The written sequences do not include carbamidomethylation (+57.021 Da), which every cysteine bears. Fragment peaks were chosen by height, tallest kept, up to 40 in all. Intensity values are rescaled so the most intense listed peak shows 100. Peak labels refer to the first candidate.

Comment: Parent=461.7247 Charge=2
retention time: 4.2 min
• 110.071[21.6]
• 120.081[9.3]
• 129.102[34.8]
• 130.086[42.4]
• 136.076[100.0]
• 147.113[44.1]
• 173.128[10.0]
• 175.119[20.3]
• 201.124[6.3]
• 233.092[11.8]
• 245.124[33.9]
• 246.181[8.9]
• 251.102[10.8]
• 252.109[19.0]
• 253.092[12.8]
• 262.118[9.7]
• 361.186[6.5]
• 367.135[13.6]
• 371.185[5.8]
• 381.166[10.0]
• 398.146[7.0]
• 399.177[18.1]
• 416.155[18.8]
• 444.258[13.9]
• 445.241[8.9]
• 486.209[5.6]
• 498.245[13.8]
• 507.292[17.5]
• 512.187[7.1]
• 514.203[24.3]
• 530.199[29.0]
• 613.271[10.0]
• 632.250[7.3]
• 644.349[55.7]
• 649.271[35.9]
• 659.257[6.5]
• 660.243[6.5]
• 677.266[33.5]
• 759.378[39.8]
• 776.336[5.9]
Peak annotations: 147.11 -> y(1); 246.18 -> y(2); 507.29 -> y(4); 644.35 -> y(5); 759.38 -> y(6); 416.16 -> b(3); 530.20 -> b(4); 677.27 -> b(5); 776.34 -> b(6); 129.10 -> y(1)-H2O; 130.09 -> y(1)-NH3; 371.19 -> y(6)-H2O++; 398.15 -> b(3)-H2O; 512.19 -> b(4)-H2O; 659.26 -> b(5)-H2O; 660.24 -> b(5)-NH3; 251.10 -> a(2); 649.27 -> a(5); 252.11 -> internal-HN; 253.09 -> internal-DH; 262.12 -> internal-NF; 361.19 -> internal-NFV; 367.14 -> internal-DHN; 399.18 -> internal-HNF; 498.25 -> internal-HNFV; 514.20 -> internal-DHNF; 110.07 -> immonium H; 120.08 -> immonium F; 136.08 -> immonium Y
Proposed sequence: YDHNFVK
Confidence: confident
Mods: none; Formula: C43H59N11O12; Theoretical neutral mass: 921.4345 Da; Matched intensity: 83%; Cleavages seen: 6 of 6; Stretches of unproven order: none

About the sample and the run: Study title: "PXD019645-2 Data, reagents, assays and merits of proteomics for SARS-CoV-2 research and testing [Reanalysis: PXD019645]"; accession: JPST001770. The enzyme used for digestion was trypsin. The peptides were measured on Orbitrap Fusion Lumos.